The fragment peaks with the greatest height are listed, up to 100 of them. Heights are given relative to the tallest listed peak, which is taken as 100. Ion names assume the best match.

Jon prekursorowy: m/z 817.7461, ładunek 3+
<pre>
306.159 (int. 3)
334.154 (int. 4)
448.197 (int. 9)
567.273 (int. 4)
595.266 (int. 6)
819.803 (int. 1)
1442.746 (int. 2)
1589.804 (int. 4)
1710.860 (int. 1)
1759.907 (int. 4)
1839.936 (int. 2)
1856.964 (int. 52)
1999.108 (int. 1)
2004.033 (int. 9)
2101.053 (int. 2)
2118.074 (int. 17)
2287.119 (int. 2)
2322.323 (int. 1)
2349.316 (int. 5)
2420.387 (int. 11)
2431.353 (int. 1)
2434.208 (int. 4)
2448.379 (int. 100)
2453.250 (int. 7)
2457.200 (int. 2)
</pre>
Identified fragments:
1442.75: y12
1589.80: y13
1759.91: y15
1856.96: y16
2004.03: y17
2118.07: y18
334.15: b2
448.20: b3
595.27: b4
1839.94: y16-NH3
2101.05: y18-NH3
2287.12: b19-H2O
306.16: a2
567.27: a4
Shortlist:
  FWNFPGIFGNQQQHYLDVIK 0.90
PTMs: none
Molecular formula: C118H163N29O29
Share of listed intensity explained: 47%
Cleavages seen: 6 of 19
Protein match: Importin-5 (Ipo5, Q8BKC5)
Species: Mus musculus
Observed mass: 2450.216 Da

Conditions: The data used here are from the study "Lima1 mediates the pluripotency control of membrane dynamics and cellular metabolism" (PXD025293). The sample is from Mus musculus. Conditions of this sample: treatment: proximity-dependent biotinylation of Lima1 interactors; extract: anti-biotin antibody enrichment of biotinylated peptides. The protease used was trypsin. Spectra from timsTOF Pro. Fragment m/z values are singly charged equivalents where a charge could be assigned, and as recorded otherwise.